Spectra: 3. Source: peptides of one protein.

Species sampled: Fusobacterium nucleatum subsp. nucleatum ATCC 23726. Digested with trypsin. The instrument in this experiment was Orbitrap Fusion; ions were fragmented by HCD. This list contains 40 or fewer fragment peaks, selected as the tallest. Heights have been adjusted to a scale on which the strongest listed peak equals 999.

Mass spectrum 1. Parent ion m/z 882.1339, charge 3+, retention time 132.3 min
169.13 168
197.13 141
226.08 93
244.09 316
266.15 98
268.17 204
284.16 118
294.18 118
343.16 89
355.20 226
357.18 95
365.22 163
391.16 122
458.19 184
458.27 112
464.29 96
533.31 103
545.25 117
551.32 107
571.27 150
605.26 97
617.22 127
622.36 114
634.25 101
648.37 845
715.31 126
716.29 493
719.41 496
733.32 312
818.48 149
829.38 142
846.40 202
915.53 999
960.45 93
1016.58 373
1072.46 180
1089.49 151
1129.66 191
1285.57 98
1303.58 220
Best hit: QDFENVLNEVDVILTPVAPSVAFK (confidence 0.99)
Fragment matches:
m/z 169.13: internal-PV-CO
m/z 197.13: internal-PV
m/z 226.08: b2-H2O
m/z 244.09: b2
m/z 266.15: internal-PSV-H2O
m/z 268.17: internal-PVA
m/z 284.16: internal-PSV
m/z 294.18: y2
m/z 343.16: internal-ENV
m/z 355.20: internal-VAPS
m/z 357.18: internal-LNE
m/z 365.22: y3
m/z 391.16: b3
m/z 458.19: internal-NEVD
m/z 458.27: y9++
m/z 464.29: y4
m/z 533.31: y5-H2O
m/z 551.32: y5
m/z 617.22: b5-NH3
m/z 634.25: b5
m/z 648.37: y6
m/z 715.31: b6-H2O
m/z 716.29: b6-NH3
m/z 719.41: y7
m/z 733.32: b6
m/z 818.48: y8
m/z 829.38: b7-NH3
m/z 846.40: b7
m/z 915.53: y9
m/z 960.45: b8
m/z 1016.58: y10
m/z 1072.46: b9-NH3
m/z 1089.49: b9
m/z 1129.66: y11
m/z 1285.57: b11-H2O
m/z 1303.58: b11

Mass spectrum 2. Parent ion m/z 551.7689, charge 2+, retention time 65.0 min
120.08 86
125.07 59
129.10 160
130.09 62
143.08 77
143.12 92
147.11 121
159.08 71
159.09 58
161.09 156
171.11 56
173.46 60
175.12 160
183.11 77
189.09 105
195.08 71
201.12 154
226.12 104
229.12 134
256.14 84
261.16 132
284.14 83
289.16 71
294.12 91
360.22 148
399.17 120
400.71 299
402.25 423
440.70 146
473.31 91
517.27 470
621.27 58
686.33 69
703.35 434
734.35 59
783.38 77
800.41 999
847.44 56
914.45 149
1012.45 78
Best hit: TSNPWDLNR (confidence 0.99)
Fragment matches:
m/z 159.09: Imm-W
m/z 161.09: a2
m/z 175.12: y1
m/z 189.09: b2
m/z 201.12: internal-DL-CO
m/z 229.12: internal-DL
m/z 256.14: internal-PW-CO
m/z 284.14: internal-PW
m/z 289.16: y2
m/z 399.17: internal-PWD
m/z 400.71: y6++
m/z 402.25: y3
m/z 517.27: y4
m/z 686.33: y5-NH3
m/z 703.35: y5
m/z 783.38: y6-NH3
m/z 800.41: y6
m/z 914.45: y7

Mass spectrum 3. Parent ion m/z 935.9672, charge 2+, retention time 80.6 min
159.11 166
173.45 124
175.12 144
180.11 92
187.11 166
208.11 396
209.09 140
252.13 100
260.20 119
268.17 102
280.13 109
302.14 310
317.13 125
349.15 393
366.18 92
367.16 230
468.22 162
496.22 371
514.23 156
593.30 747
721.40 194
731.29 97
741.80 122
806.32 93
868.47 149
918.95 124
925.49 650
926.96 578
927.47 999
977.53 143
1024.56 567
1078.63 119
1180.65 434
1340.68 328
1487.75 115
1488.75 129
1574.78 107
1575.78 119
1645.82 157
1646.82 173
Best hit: QPASFC(+57.02)GVVGFKPTYGR (confidence 0.99)
Fragment matches:
m/z 175.12: y1
m/z 208.11: b2-H2O
m/z 209.09: b2-NH3
m/z 280.13: b3-NH3
m/z 317.13: internal-C(+57.02)GV
m/z 366.18: b4-H2O
m/z 367.16: b4-NH3
m/z 514.23: b5-NH3
m/z 593.30: y5
m/z 721.40: y6
m/z 731.29: b7-NH3
m/z 868.47: y7
m/z 925.49: y8
m/z 926.96: precursor-H2O++
m/z 927.47: precursor-H2O++ isotope
m/z 1024.56: y9
m/z 1180.65: y11
m/z 1340.68: y12
m/z 1487.75: y13
m/z 1488.75: y13 isotope
m/z 1574.78: y14
m/z 1575.78: y14 isotope
m/z 1645.82: y15
m/z 1646.82: y15 isotope

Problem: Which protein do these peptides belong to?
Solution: Glutamyl-tRNA(Gln) amidotransferase subunit A (gatA, Q8R679).

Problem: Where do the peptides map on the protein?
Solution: TSNPWDLNR (144-152), QPASFCGVVGFKPTYGR (184-200), QDFENVLNEVDVILTPVAPSVAFK (390-413).

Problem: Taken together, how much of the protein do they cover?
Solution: Coverage by residue: 50 of 487 (10%).